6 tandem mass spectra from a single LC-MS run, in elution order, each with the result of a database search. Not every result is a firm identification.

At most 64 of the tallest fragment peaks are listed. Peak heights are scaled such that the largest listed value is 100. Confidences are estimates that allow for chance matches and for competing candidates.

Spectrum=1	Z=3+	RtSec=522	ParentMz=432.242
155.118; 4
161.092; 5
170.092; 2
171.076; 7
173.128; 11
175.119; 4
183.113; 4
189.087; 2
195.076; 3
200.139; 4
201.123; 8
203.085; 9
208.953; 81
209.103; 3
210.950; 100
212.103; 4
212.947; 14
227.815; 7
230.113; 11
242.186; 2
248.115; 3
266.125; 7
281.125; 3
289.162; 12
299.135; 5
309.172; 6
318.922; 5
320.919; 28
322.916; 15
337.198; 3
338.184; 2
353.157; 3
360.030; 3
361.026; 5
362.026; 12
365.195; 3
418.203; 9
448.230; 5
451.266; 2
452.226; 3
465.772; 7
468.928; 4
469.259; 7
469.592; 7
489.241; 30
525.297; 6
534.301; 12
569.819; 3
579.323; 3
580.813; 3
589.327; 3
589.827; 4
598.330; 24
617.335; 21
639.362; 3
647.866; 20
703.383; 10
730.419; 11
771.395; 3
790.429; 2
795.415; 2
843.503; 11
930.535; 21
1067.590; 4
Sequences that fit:
* VGAHSLLKAEGGR: secure
Molecular formula: C55H95N19O17
Intensity explained: 36%
Matched peaks:
175.119	y1
200.139	a3
266.125	int. GAH
289.162	y3
309.172	y6++
337.198	a4
338.184	int. HSL
353.157	int. GAHS
365.195	b4
418.203	y4
451.266	int. HSLL
452.226	b5
465.772	y9++
489.241	y5
525.297	y10-H2O++
534.301	y10++
569.819	y11++
589.327	y12-H2O++
589.827	y12-H2O++ iso1
598.330	y12++
617.335	y6
647.866	prec++
730.419	y7
843.503	y8
930.535	y9
1067.590	y10

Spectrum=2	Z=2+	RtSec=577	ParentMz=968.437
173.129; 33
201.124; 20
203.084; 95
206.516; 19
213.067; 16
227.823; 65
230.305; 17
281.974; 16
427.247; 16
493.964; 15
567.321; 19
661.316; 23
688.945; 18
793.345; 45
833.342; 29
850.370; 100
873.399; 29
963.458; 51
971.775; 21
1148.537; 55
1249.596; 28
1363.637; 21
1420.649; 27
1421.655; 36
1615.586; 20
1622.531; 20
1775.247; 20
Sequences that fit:
* SLADEGNTGQLGPEYDRN: probable
Molecular formula: C79H122N24O33
Intensity explained: 51%
Matched peaks:
173.129	a2
201.124	b2
793.345	y6
833.342	y7-NH3
850.370	y7
963.458	y8
1148.537	y10
1249.596	y11
1363.637	y12
1420.649	y13
1421.655	y13 iso1

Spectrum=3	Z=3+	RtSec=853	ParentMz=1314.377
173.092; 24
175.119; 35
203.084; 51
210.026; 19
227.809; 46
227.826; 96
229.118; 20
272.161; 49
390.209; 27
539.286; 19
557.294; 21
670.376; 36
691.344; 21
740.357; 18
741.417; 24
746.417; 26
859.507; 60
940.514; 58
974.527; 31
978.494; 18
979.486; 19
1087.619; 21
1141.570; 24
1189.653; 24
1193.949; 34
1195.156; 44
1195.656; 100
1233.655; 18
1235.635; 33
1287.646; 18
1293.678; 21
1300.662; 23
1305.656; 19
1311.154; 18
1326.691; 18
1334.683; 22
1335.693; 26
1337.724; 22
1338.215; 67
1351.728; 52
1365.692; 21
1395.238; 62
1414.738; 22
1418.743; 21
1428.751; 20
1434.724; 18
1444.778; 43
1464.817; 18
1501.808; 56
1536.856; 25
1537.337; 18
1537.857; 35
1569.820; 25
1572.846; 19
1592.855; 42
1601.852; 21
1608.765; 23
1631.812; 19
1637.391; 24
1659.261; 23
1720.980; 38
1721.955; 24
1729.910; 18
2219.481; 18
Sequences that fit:
* TAVVEGLAQAIVN(deam)GEVPEILTDKQLYTLDLGSLVAGSR: probable
Molecular formula: C174H290N44O59
Intensity explained: 52%
Matched peaks:
173.092	b2
175.119	y1
229.118	int. VE
272.161	b3
390.209	y4
539.286	b6-H2O
557.294	b6
670.376	b7
741.417	b8
746.417	y8
859.507	y9
940.514	b10
974.527	y10
1087.619	y11
1195.156	y22++
1195.656	y22++ iso1
1334.683	y13-NH3
1335.693	y13-NH3 iso1
1337.724	y25++
1338.215	y25++ iso1
1351.728	y13
1395.238	y26++
1418.743	b27-H2O++
1444.778	y27++
1464.817	y14
1536.856	y29++
1592.855	y15
1720.980	y16

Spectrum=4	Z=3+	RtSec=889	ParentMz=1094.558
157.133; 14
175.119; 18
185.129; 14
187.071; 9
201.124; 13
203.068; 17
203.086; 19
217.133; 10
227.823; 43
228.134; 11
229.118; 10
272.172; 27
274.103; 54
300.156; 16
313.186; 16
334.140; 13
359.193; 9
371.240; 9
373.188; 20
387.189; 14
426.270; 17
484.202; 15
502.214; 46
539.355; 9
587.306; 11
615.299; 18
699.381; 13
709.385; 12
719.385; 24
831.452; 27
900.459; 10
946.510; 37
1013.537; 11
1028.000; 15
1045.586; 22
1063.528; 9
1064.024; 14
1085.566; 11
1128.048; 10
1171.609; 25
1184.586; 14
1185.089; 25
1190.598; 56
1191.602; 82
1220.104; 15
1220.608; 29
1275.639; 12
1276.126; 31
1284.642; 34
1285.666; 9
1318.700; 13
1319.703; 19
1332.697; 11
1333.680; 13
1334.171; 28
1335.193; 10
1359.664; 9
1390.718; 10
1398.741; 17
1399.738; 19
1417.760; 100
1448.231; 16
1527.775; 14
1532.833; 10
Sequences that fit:
* IAAGILSWGQDM(ox)DFETLPFQVNLGYQVPR: favoured
* IAAGILSW(ox)GQDMDFETLPFQVNLGYQVPR: outside chance
Matched peaks, assuming the first:
157.133	a2
175.119	y1
185.129	b2
272.172	y2
313.186	b4
371.240	y3
373.188	int. PFQ
426.270	b5
539.355	b6
699.381	int. PFQVNL
709.385	y12++
719.385	y6
946.510	y8
1045.586	y9
1417.760	y12

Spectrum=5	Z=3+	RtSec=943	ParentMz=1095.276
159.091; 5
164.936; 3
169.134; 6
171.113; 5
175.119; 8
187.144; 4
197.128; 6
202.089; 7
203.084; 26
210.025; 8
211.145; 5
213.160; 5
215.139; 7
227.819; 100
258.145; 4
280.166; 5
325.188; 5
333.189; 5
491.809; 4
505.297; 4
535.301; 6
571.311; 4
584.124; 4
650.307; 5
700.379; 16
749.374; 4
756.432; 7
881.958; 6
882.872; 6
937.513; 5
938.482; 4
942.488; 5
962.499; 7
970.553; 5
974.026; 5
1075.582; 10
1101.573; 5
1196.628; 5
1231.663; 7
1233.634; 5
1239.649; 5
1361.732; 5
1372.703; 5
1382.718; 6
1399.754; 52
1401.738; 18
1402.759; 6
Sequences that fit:
* LTPLTSLM(ox)LVDVLTEAGLPAGVLNVVTSESAR picked at isotope +1: probable
Molecular formula: C144H248N36O48S
Intensity explained: 32%
Matched peaks:
175.119	y1
187.144	a2
197.128	b2-H2O
215.139	b2
325.188	int. PAGV
333.189	y3
650.307	y6
700.379	y14++
749.374	y7
962.499	y9
1075.582	y10
1231.663	y12
1382.718	y14-NH3
1399.754	y14

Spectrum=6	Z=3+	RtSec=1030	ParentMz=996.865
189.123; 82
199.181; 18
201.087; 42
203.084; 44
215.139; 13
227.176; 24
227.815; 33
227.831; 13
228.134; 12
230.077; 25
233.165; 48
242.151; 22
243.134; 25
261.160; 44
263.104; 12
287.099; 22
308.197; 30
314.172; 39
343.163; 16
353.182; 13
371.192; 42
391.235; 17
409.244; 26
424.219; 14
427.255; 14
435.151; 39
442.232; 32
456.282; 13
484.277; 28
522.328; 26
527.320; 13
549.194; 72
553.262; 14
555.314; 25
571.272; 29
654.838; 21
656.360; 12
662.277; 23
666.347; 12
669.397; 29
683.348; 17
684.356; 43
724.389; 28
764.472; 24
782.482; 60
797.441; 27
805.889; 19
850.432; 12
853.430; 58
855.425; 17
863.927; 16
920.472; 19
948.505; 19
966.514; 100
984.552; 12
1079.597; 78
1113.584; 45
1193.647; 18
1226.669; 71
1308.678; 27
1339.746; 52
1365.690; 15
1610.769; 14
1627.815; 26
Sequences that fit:
* FLPPLTISDELLNDAFDVLEAGLAELLG picked at isotope +3: probable
Molecular formula: C138H217N29O44
Intensity explained: 37%
Matched peaks:
189.123	y2
233.165	a2
242.151	int. AGL
261.160	b2
308.197	int. LPP
314.172	int. LEA
343.163	int. LND
371.192	int. LEAG
409.244	int. PPLT
427.255	int. LAEL
484.277	y5-H2O
522.328	int. PPLTI
669.397	b6
764.472	b7-H2O
782.482	b7
1113.584	b10
1226.669	b11
1339.746	b12

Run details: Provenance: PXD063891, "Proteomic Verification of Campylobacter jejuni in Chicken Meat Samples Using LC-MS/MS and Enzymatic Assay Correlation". Conditions of this sample: material: bacterial colonies isolated from retail chicken meat; medium: selective agar, microaerobic, 37 °C; extract: whole-cell lysate, in-gel trypsin digest. Proteolytic enzyme: trypsin. The instrument used was Orbitrap Exploris 240.